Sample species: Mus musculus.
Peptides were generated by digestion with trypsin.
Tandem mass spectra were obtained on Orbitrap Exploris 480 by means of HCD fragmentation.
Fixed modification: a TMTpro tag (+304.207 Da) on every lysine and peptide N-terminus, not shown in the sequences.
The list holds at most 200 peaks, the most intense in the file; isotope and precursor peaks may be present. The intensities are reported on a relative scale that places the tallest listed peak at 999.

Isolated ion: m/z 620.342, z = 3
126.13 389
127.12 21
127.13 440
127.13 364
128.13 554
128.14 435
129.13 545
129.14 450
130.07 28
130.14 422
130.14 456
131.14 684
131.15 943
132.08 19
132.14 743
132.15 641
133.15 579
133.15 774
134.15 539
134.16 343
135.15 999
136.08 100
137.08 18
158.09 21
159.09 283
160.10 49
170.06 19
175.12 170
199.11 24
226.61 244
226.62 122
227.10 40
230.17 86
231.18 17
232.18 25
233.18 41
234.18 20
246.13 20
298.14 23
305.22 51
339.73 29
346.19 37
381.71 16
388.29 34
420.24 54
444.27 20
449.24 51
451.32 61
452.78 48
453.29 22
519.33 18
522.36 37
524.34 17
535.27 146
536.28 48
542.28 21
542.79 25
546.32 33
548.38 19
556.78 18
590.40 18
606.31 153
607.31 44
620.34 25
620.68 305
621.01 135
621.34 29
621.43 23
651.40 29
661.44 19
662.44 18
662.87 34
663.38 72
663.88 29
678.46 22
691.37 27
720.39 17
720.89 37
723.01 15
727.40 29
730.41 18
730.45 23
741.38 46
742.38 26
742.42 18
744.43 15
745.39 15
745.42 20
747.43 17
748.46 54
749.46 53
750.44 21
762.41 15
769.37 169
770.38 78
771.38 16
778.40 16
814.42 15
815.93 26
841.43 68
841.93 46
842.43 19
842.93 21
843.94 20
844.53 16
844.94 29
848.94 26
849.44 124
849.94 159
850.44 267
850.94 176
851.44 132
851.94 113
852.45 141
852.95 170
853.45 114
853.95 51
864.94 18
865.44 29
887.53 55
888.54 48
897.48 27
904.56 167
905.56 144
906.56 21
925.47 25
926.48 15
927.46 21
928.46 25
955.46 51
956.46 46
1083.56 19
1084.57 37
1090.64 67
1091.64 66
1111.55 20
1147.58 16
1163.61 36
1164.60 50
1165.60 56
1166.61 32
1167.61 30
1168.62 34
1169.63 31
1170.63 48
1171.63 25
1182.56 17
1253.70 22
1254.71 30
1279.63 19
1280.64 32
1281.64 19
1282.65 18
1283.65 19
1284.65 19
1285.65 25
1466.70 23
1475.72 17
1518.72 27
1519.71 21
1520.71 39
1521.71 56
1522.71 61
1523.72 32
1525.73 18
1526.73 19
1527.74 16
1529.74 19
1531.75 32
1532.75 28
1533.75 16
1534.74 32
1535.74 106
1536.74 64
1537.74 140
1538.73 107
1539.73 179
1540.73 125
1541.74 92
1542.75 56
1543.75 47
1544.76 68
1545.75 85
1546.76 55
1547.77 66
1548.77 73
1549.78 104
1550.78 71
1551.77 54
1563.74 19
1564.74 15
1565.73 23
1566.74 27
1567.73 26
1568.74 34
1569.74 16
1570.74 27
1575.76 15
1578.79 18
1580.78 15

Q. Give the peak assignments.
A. 126.13 (reporter) | 127.12 (reporter) | 127.13 (reporter) | 127.13 (reporter) | 128.13 (reporter) | 128.14 (reporter) | 129.13 (reporter) | 129.14 (reporter) | 130.14 (reporter) | 130.14 (reporter) | 131.14 (reporter) | 131.15 (reporter) | 132.14 (reporter) | 132.15 (reporter) | 133.15 (reporter) | 133.15 (reporter) | 134.15 (reporter) | 134.16 (reporter) | 135.15 (reporter) | 136.08 (Y immonium) | 137.08 (Y immonium isotope) | 158.09 (y1-NH3) | 159.09 (W immonium) | 160.10 (W immonium isotope) | 175.12 (y1) | 298.14 (int PEA) | 305.22 (cleaved tag) | 339.73 (y3 2+) | 420.24 (b1) | 444.27 (y5-NH3 2+) | 452.78 (y5 2+) | 453.29 (y5 2+ isotope) | 535.27 (b2) | 536.28 (b2 isotope) | 590.40 (y2-NH3) | 606.31 (b3) | 607.31 (b3 isotope) | 620.34 (prec 3+) | 661.44 (y3-NH3) | 662.87 (y8 2+) | 678.46 (y3) | 720.39 (y9 2+) | 730.45 (int PEAK) | 741.38 (a4) | 742.38 (a4 isotope) | 769.37 (b4) | 770.38 (b4 isotope) | 771.38 (b4 2nd isotope) | 887.53 (y5-NH3) | 888.54 (y5-NH3 isotope) | 904.56 (y5) | 905.56 (y5 isotope) | 906.56 (y5 2nd isotope) | 927.46 (a5) | 955.46 (b5) | 956.46 (b5 isotope) | 1090.64 (y6) | 1091.64 (y6 isotope) | 1253.70 (y7) | 1254.71 (y7 isotope)

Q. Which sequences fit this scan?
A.
1. DDAYWPEAKR, 0.99

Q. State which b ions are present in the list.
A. b1, b2, b3, b4 and b5.

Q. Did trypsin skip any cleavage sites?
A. 1, namely after K9.

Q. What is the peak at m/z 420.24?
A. The ion observed at m/z 420.24 is b1. It represents the first residue (D), charge 1+.

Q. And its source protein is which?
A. Scaffold attachment factor B1 (Safb, D3YXK2), residues 742 to 751.